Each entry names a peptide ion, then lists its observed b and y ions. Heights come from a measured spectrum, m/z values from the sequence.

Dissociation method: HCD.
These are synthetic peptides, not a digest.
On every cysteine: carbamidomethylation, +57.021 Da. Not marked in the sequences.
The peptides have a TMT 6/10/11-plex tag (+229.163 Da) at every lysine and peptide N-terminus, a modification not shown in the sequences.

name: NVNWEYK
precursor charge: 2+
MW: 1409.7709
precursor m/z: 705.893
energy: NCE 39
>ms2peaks
344.213 1.000 <b1>
376.276 0.480 <y1>
443.282 0.420 <b2>
539.339 0.580 <y2>
557.324 0.550 <b3>
668.382 0.310 <y3>
743.404 0.200 <b4>
854.461 0.210 <y4>
872.446 0.330 <b5>
968.504 0.200 <y5>
1035.510 0.080 <b6>
1067.572 0.100 <y6>
$$$$

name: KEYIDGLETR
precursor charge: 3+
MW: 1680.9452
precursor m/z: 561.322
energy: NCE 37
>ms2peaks
175.119 0.350 <y1>
276.167 1.000 <y2>
294.218 0.080 <b1^2>
358.739 0.420 <b2^2>
405.209 0.020 <y3>
440.271 0.300 <b3^2>
496.813 0.120 <b4^2>
554.326 0.920 <b5^2>
575.315 0.790 <y5>
582.837 0.780 <b6^2>
587.428 0.020 <b1>
639.379 0.380 <b7^2>
690.342 0.160 <y6>
703.900 0.530 <b8^2>
716.471 0.030 <b2>
754.424 0.130 <b9^2>
803.426 0.100 <y7>
879.534 0.030 <b3>
966.489 0.120 <y8>
992.618 0.010 <b4>
1095.532 0.080 <y9>
1107.645 0.020 <b5>
1164.667 0.040 <b6>
$$$$

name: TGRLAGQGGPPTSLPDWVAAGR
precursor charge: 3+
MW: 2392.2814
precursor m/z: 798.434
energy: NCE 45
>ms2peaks
175.119 0.400 <y1>
232.140 0.100 <y2>
272.674 0.090 <b3^2>
303.178 0.110 <y3>
331.218 0.080 <b1>
364.734 0.010 <b5^2>
374.215 0.230 <y4>
388.239 0.070 <b2>
393.245 0.040 <b6^2>
457.274 0.090 <b7^2>
485.785 0.150 <b8^2>
514.296 0.540 <b9^2>
544.340 0.070 <b3>
562.822 0.350 <b10^2>
611.349 0.080 <b11^2>
657.424 0.010 <b4>
659.362 1.000 <y6>
661.873 0.110 <b12^2>
705.389 0.140 <b13^2>
728.462 0.030 <b5>
761.931 0.040 <b14^2>
774.389 0.130 <y7>
785.483 0.100 <b6>
867.970 0.070 <b16^2>
871.442 0.470 <y8>
913.542 0.050 <b7>
970.563 0.120 <b8>
984.526 0.070 <y9>
1010.544 0.240 <b18^2>
1027.585 0.330 <b9>
1071.558 0.100 <y10>
1124.637 0.020 <b10>
1172.606 0.090 <y11>
1269.659 0.170 <y12>
1366.711 0.040 <y13>
1409.770 0.020 <b13>
1423.733 0.010 <y14>
1480.754 0.020 <y15>
$$$$

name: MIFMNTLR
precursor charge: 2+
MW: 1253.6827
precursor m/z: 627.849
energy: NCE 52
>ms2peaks
175.119 0.690 <y1>
288.203 0.110 <y2>
361.211 1.000 <b1>
389.251 0.070 <y3>
474.295 0.810 <b2>
503.294 0.030 <y4>
621.363 0.520 <b3>
634.334 0.020 <y5>
752.404 0.080 <b4>
781.403 0.020 <y6>
866.447 0.050 <b5>
894.487 0.030 <y7>
$$$$

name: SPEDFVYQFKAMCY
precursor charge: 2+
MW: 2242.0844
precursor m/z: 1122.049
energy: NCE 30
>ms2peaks
317.202 0.750 <b1>
473.152 0.010 <y3>
543.298 0.150 <b3>
658.325 1.000 <b4>
805.393 0.180 <b5>
850.458 0.470 <b10^2>
885.977 0.440 <b11^2>
901.447 0.190 <y5>
904.461 0.250 <b6>
951.497 0.370 <b12^2>
963.952 0.060 <y13^2>
1031.513 0.240 <b13^2>
1048.516 0.210 <y6>
1067.525 0.130 <b7>
1176.574 0.140 <y7>
1195.583 0.100 <b8>
1339.638 0.170 <y8>
1342.652 0.040 <b9>
1438.706 0.040 <y9>
1585.774 0.100 <y10>
1926.897 0.010 <y13>
$$$$

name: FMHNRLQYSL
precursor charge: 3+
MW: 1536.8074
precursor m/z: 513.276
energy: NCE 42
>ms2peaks
110.071 0.760 <H immonium>
132.102 0.560 <y1>
219.134 0.300 <y2>
323.173 0.170 <b3^2>
377.239 0.570 <b1>
380.194 0.120 <b4^2>
458.245 1.000 <b5^2>
508.279 0.630 <b2>
514.787 0.400 <b6^2>
578.816 0.870 <b7^2>
645.338 0.160 <b3>
660.348 0.090 <b8^2>
759.381 0.100 <b4>
779.441 0.160 <y6>
893.484 0.070 <y7>
915.482 0.050 <b5>
$$$$

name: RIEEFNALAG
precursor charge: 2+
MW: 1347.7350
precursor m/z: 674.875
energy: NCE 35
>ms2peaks
147.076 0.080 <y2>
260.160 0.020 <y3>
386.271 0.020 <b1>
452.758 0.050 <b5^2>
509.780 0.950 <b6^2>
545.298 1.000 <b7^2>
601.840 0.350 <b8^2>
628.398 0.020 <b3>
637.359 0.110 <b9^2>
757.441 0.030 <b4>
904.509 0.020 <b5>
1018.552 0.090 <b6>
1089.589 0.150 <b7>
1202.673 0.020 <b8>
$$$$

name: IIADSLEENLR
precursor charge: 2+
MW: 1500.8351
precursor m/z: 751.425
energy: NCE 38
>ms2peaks
175.119 0.610 <y1>
288.203 0.130 <y2>
343.254 1.000 <b1>
402.246 0.350 <y3>
456.338 0.390 <b2>
527.375 0.170 <b3>
531.289 0.340 <y4>
642.402 0.560 <b4>
660.331 0.050 <y5>
729.434 0.370 <b5>
773.415 0.050 <y6>
842.518 0.190 <b6>
860.447 0.720 <y7>
971.561 0.180 <b7>
975.474 0.120 <y8>
1046.511 0.230 <y9>
1100.604 0.080 <b8>
1159.595 0.350 <y10>
1214.647 0.070 <b9>
1327.731 0.040 <b10>
$$$$

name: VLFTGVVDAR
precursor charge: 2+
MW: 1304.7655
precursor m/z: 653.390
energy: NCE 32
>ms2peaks
175.119 0.080 <y1>
246.156 1.000 <y2>
329.239 0.180 <b1>
361.183 0.010 <y3>
442.323 0.120 <b2>
589.391 0.090 <b3>
616.341 0.030 <y6>
690.439 0.060 <b4>
717.389 0.050 <y7>
747.460 0.100 <b5>
846.529 0.120 <b6>
864.457 0.080 <y8>
945.597 0.060 <b7>
977.541 0.180 <y9>
1060.624 0.560 <b8>
1131.661 0.030 <b9>
$$$$

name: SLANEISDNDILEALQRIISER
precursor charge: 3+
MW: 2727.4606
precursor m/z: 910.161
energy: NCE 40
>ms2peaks
175.119 0.730 <y1>
304.162 0.060 <y2>
317.202 0.480 <b1>
387.235 0.020 <y6^2>
391.194 0.150 <y3>
430.286 0.380 <b2>
451.264 0.020 <y7^2>
501.323 0.370 <b3>
504.278 0.140 <y4>
507.806 0.020 <y8^2>
543.325 0.350 <y9^2>
607.846 0.040 <y10^2>
615.366 0.410 <b4>
617.362 0.200 <y5>
664.388 0.060 <y11^2>
720.930 0.650 <y12^2>
744.409 1.000 <b5>
773.463 0.020 <y6>
778.444 0.030 <y13^2>
835.465 0.510 <y14^2>
857.493 0.490 <b6>
892.979 0.030 <y15^2>
901.521 0.010 <y7>
936.495 0.110 <y16^2>
944.525 0.100 <b7>
993.037 0.120 <y17^2>
1014.605 0.020 <y8>
1056.560 0.030 <b17^2>
1057.558 0.070 <y18^2>
1059.552 0.200 <b8>
1085.643 0.070 <y9>
1113.102 0.020 <b18^2>
1114.579 0.060 <y19^2>
1150.098 0.100 <y20^2>
1173.595 0.060 <b9>
1206.640 0.060 <y21^2>
1214.685 0.030 <y10>
1277.682 0.100 <b21^2>
1288.622 0.410 <b10>
1327.769 0.030 <y11>
1401.706 0.040 <b11>
1440.853 0.040 <y12>
1514.790 0.020 <b12>
1643.833 0.010 <b13>
$$$$

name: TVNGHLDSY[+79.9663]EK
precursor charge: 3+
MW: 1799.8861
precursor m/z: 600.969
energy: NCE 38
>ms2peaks
331.218 0.090 <b1>
369.708 0.840 <b5^2>
376.276 0.380 <y1>
418.194 0.050 <y4^2>
426.250 0.110 <b6^2>
430.286 0.110 <b2>
483.764 0.500 <b7^2>
505.318 0.270 <y2>
527.280 0.070 <b8^2>
532.249 0.020 <y6^2>
544.329 0.230 <b3>
601.351 1.000 <b4>
648.795 0.020 <b9^2>
686.311 0.010 <y9^2>
713.316 0.030 <b10^2>
738.410 0.210 <b5>
748.348 0.130 <y3>
835.380 0.320 <y4>
851.494 0.010 <b6>
950.407 0.340 <y5>
966.521 0.030 <b7>
1063.491 0.100 <y6>
$$$$

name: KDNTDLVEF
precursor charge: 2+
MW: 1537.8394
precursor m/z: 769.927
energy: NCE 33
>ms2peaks
166.086 0.020 <y1>
295.129 0.010 <y2>
459.276 0.020 <b4^2>
516.790 1.000 <b5^2>
573.332 0.460 <b6^2>
622.866 0.260 <b7^2>
687.387 0.160 <b8^2>
702.455 0.010 <b2>
1032.573 0.040 <b5>
1145.657 0.020 <b6>
1244.725 0.010 <b7>
$$$$

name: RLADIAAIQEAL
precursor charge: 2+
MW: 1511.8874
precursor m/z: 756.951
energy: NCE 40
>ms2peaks
132.102 0.210 <y1>
203.139 0.130 <y2>
386.271 0.090 <b1>
435.274 0.660 <b6^2>
470.793 1.000 <b7^2>
499.355 0.020 <b2>
527.335 0.230 <b8^2>
570.393 0.040 <b3>
591.364 0.240 <b9^2>
655.885 0.070 <b10^2>
685.419 0.540 <b4>
798.503 0.100 <b5>
869.541 0.280 <b6>
940.578 0.620 <b7>
1053.662 0.130 <b8>
1181.720 0.030 <b9>
1310.763 0.010 <b10>
$$$$